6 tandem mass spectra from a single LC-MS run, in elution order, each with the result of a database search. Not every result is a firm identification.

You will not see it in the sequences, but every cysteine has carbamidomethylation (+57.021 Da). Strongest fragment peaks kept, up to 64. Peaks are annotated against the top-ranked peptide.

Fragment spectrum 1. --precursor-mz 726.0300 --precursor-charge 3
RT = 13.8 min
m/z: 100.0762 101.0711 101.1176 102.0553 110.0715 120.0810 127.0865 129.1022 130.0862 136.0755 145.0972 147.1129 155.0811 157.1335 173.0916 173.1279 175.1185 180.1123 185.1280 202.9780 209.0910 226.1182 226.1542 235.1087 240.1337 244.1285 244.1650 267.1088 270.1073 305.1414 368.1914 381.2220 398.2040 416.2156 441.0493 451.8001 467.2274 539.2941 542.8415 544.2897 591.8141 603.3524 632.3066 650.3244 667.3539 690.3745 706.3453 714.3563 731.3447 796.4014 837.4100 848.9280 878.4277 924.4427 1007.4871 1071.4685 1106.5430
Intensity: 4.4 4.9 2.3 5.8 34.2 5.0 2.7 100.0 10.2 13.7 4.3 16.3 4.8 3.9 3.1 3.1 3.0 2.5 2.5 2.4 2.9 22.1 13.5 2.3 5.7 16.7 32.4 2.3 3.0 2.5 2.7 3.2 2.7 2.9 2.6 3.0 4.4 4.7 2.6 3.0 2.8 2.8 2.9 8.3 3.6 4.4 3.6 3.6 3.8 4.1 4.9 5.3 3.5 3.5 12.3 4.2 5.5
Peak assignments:
| m/z | ion |
|---|---|
| 147.1129 | y1+ +K |
| 244.1650 | y2+ +P |
| 381.2220 | y3+ +H |
| 539.2941 | y5+ +GT |
| 667.3539 | y6+ +Q |
| 796.4014 | y7+ +E |
| 924.4427 | y8+ +Q |
| 1071.4685 | y9+ +M[Oxidation] |
| 714.3563 | y12++ +EKV |
| 837.4100 | y14++ +FV |
| 173.0916 | b2+ +AT |
| 416.2156 | b4+ +DK |
| 650.3244 | b6+ +SF |
| 878.4277 | b8+ +VE |
| 129.1022 | y1-H2O+ |
| 130.0862 | y1-NH3+ |
| 226.1542 | y2-H2O+ |
| 1007.4871 | y9-CH4SO+ |
| 155.0811 | b2-H2O+ |
| 270.1073 | b3-H2O+ |
| 398.2040 | b4-H2O+ |
| 632.3066 | b6-H2O+ |
| 544.2897 | b10-H2O++ |
| 145.0972 | a2+ |
| 101.0711 | imm. Q |
| 102.0553 | imm. E |
| 110.0715 | imm. H |
| 120.0810 | imm. F |
First choice: ATDKSFVEKVM[Oxidation]QEQGTHPK [99%]
Modified residues: oxidation on M11
Neutral mass: 2175.068 Da

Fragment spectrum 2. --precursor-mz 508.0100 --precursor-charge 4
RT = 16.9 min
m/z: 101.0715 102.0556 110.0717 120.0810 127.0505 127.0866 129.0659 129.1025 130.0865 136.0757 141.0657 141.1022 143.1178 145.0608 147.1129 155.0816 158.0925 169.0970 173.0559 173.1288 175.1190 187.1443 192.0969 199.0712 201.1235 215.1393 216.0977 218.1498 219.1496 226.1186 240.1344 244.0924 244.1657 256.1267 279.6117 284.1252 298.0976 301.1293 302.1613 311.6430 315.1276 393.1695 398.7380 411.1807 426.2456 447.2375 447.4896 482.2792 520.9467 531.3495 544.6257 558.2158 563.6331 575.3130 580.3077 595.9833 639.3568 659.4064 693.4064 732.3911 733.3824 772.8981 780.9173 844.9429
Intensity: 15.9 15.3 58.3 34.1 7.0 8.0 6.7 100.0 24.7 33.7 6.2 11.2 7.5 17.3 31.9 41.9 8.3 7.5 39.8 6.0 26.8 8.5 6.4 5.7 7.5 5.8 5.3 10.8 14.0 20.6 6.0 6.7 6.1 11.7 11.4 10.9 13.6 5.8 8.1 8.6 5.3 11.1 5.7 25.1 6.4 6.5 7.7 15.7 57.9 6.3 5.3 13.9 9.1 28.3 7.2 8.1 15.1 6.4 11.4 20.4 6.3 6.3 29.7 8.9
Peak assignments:
| m/z | ion |
|---|---|
| 175.1190 | y1+ +R |
| 426.2456 | y4+ +PGP |
| 693.4064 | y7+ +PGL |
| 482.2792 | y10++ +GGR |
| 575.3130 | y12++ +GE |
| 639.3568 | y13++ +K |
| 732.3911 | y15++ +GE |
| 780.9173 | y16++ +P |
| 520.9467 | y16+++ |
| 544.6257 | y17+++ +A |
| 844.9429 | y18++ +G |
| 563.6331 | y18+++ |
| 595.9833 | y19+++ +P |
| 447.2375 | y19++++ |
| 173.0559 | b2+ +DG |
| 244.0924 | b3+ +A |
| 158.0925 | y1-NH3+ |
| 145.0608 | a2+ |
| 216.0977 | a3+ |
| 226.1186 | internal GAP |
| 284.1252 | internal PGE |
| 102.0556 | imm. E |
| 447.4896 | y19++++ M+1 |
First choice: DGAPGAPGEKGEGGRPGLPGPR [99%]
Modified residues: none
Neutral mass: 2028.011 Da

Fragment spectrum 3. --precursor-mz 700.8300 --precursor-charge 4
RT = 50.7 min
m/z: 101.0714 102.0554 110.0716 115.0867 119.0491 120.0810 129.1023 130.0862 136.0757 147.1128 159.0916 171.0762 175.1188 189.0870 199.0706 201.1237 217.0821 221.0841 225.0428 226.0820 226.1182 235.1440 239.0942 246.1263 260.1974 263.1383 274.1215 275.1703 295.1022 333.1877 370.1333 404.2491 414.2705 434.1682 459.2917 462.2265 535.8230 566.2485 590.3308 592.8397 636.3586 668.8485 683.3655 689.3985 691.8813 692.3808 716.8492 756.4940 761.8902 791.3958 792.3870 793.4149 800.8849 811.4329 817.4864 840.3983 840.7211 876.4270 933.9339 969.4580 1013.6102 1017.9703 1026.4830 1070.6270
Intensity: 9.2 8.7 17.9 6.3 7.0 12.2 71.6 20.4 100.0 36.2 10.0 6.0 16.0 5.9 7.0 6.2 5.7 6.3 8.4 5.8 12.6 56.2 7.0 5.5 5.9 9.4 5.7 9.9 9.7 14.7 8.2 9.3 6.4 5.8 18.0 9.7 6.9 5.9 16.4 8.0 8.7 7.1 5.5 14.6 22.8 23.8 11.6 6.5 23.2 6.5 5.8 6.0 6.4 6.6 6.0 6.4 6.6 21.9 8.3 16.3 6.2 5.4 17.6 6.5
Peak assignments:
| m/z | ion |
|---|---|
| 175.1188 | y1+ +R |
| 333.1877 | y3+ +GT |
| 462.2265 | y4+ +E |
| 590.3308 | y5+ +K |
| 791.3958 | y7+ +SN |
| 668.8485 | y11++ |
| 761.8902 | y12++ +W |
| 876.4270 | y14++ +ND |
| 933.9339 | y15++ +D |
| 969.4580 | y16++ +A |
| 1026.4830 | y17++ +N |
| 263.1383 | b2+ +YV |
| 1017.9703 | y17-NH3++ |
| 235.1440 | a2+ |
| 189.0870 | internal ES-CO |
| 199.0706 | internal ES-H2O |
| 217.0821 | internal ES |
| 102.0554 | imm. E |
| 120.0810 | imm. F |
| 136.0757 | imm. Y |
| 159.0916 | imm. W |
First choice: YVEN[Deamidated]NKNADNDWFRLESNKEGTR [45%] / YVENN[Deamidated]KNADNDWFRLESNKEGTR [45%] / YVENNKNADNDWFRLESNKEGTR selected as M+1 [5%]
Neutral mass: 2799.291 Da

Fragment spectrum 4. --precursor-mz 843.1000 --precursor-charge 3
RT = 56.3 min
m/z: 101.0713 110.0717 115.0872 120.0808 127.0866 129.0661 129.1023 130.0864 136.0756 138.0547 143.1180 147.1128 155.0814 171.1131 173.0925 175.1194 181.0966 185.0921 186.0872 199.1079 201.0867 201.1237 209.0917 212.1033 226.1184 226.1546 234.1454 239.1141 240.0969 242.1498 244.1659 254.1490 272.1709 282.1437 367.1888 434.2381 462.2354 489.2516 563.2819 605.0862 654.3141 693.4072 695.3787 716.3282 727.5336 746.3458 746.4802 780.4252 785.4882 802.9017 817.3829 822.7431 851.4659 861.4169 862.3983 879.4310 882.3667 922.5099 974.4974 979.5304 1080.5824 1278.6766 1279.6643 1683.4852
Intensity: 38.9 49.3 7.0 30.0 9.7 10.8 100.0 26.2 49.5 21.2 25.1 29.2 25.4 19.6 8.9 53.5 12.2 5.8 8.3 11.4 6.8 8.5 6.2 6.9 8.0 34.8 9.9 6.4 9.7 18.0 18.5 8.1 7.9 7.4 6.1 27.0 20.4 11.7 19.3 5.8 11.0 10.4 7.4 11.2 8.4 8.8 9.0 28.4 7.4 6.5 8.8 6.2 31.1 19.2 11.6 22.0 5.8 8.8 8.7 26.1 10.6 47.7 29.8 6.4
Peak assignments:
| m/z | ion |
|---|---|
| 175.1194 | y1+ +R |
| 693.4072 | y6+ |
| 851.4659 | y8+ +AS |
| 922.5099 | y9+ +A |
| 979.5304 | y10+ +G |
| 1080.5824 | y11+ +T |
| 1278.6766 | y13+ +PT |
| 974.4974 | y19++ |
| 226.1184 | b2+ +QP |
| 879.4310 | b9+ |
| 209.0917 | b2-NH3+ |
| 462.2354 | b5-NH3+ |
| 563.2819 | b6-NH3+ |
| 861.4169 | b9-H2O+ |
| 862.3983 | b9-NH3+ |
| 101.0713 | a1+ |
| 254.1490 | internal GPV |
| 136.0756 | imm. Y |
First choice: QPGPVTNGQLQQ[Deamidated]PTTGAASGGYIKR [40%] / QPGPVTNGQLQ[Deamidated]QPTTGAASGGYIKR [35%] / QPGPVTN[Deamidated]GQLQQPTTGAASGGYIKR [5%]
The doubt is over which residue is modified.
Neutral mass: 2526.278 Da

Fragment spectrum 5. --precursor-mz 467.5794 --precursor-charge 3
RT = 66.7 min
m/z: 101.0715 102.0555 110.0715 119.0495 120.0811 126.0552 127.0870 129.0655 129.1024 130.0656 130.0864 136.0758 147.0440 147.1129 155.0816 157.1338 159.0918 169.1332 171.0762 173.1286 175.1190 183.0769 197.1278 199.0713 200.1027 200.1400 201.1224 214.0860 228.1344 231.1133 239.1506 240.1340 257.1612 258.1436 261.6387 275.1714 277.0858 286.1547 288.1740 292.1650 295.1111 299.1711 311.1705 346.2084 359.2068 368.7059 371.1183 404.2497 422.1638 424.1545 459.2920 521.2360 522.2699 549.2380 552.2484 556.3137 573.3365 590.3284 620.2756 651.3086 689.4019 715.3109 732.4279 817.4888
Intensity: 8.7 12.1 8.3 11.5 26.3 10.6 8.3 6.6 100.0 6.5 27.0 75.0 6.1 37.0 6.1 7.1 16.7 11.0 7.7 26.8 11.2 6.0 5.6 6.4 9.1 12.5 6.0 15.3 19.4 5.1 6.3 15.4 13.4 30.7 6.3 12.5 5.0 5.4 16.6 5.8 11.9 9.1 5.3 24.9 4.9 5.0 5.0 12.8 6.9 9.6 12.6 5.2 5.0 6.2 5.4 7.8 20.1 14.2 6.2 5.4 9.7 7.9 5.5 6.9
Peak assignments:
| m/z | ion |
|---|---|
| 147.1129 | y1+ +K |
| 275.1714 | y2+ +Q |
| 346.2084 | y3+ +A |
| 459.2920 | y4+ +L |
| 573.3365 | y5+ +N |
| 292.1650 | b2+ +YK |
| 715.3109 | b5+ +FM[Oxidation]E |
| 129.1024 | y1-H2O+ |
| 130.0864 | y1-NH3+ |
| 257.1612 | y2-H2O+ |
| 258.1436 | y2-NH3+ |
| 556.3137 | y5-NH3+ |
| 522.2699 | b4-CH4SO+ |
| 651.3086 | b5-CH4SO+ |
| 299.1711 | internal NLA |
| 424.1545 | internal FM[Oxidation]E |
| 552.2484 | internal KFM[Oxidation]E |
| 101.0715 | imm. Q |
| 102.0555 | imm. E |
| 120.0811 | imm. F |
| 136.0758 | imm. Y |
First choice: YKFM[Oxidation]ELNLAQK [99%]
Modified residues: oxidation on M4
Neutral mass: 1399.716 Da

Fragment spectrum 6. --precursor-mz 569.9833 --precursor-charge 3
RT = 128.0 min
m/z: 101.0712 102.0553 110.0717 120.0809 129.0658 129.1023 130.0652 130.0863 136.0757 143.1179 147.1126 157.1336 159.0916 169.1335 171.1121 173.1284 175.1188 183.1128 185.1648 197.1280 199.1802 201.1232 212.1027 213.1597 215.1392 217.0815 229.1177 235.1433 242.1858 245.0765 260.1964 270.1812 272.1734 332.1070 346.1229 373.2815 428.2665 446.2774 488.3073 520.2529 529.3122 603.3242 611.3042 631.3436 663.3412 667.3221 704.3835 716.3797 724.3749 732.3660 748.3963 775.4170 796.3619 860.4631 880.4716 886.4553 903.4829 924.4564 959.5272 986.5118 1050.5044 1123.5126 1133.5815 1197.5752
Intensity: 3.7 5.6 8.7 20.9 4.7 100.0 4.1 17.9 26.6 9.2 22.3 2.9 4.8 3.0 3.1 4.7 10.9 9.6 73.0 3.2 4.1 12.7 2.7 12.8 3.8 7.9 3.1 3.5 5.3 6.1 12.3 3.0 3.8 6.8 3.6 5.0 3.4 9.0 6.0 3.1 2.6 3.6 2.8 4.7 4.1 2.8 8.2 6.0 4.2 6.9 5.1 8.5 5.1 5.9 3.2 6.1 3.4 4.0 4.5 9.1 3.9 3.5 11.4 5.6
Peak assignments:
| m/z | ion |
|---|---|
| 147.1126 | y1+ +K |
| 260.1964 | y2+ +L |
| 373.2815 | y3+ +L |
| 488.3073 | y4+ +D |
| 704.3835 | y6+ +SE |
| 775.4170 | y7+ +A |
| 903.4829 | y8+ +Q |
| 1050.5044 | y9+ +M[Oxidation] |
| 1197.5752 | y10+ +F |
| 663.3412 | y11++ +K |
| 748.3963 | y13++ +GL |
| 213.1597 | b2+ +LV |
| 270.1812 | b3+ +G |
| 129.1023 | y1-H2O+ |
| 130.0863 | y1-NH3+ |
| 886.4553 | y8-NH3+ |
| 986.5118 | y9-CH4SO+ |
| 1133.5815 | y10-CH4SO+ |
| 631.3436 | y11-CH4SO++ |
| 185.1648 | a2+ |
| 242.1858 | a3+ |
| 332.1070 | internal SED |
| 446.2774 | internal GLKF |
| 101.0712 | imm. Q |
| 102.0553 | imm. E |
| 120.0809 | imm. F |
First choice: LVGLKFM[Oxidation]QASEDLLK [99%]
Modified residues: oxidation on M7
Neutral mass: 1706.928 Da

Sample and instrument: Material from Homo sapiens was analysed. Sample conditions: material: primary fibroblasts; treatment: untreated control; extract: cytoplasmic fraction; method: LC-MS/MS data-dependent, Q Exactive, label-free. Proteolysis: trypsin. Spectra were acquired by HCD fragmentation.